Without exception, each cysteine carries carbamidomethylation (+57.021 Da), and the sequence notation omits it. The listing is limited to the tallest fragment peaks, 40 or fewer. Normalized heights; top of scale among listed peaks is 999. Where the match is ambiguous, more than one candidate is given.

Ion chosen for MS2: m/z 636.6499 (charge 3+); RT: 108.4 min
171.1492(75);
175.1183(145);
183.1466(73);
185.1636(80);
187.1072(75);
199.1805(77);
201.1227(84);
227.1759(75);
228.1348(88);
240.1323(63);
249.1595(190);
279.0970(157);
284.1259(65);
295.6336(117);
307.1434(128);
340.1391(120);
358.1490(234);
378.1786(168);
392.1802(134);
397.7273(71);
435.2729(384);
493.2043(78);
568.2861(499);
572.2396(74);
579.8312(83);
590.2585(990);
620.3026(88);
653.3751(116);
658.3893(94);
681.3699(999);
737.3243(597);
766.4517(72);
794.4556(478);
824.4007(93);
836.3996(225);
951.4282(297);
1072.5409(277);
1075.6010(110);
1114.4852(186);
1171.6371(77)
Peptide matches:
- HGYPLILYDVFPDACK (99%)
Chemical formula: C90H130N20O24S; Neutral mass: 1906.928 Da
Peaks accounted for:
681.3699	b6
590.2585	y5
737.3243	y6
568.2861	b5
794.4556	b7
951.4282	y8
1072.5409	b9
358.1490	b3
836.3996	y7
1114.4852	y9
378.1786	y3
279.0970	internal-YD
392.1802	internal-LYD
307.1434	y2
340.1391	b3-H2O
295.6336	y5²⁺
653.3751	a6
493.2043	y4
199.1805	internal-LI-CO
227.1759	internal-LI
572.2396	y5-H2O
397.7273	b7²⁺
284.1259	internal-PDA

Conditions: The sample was taken from Cricetulus griseus. Sample conditions: strain: CHO-K1 (monoclonal antibody producing); material: cells; medium: SFM-II; treatment: 37 °C (no shift). Digestion protease: trypsin. Setup: Orbitrap Eclipse, HCD.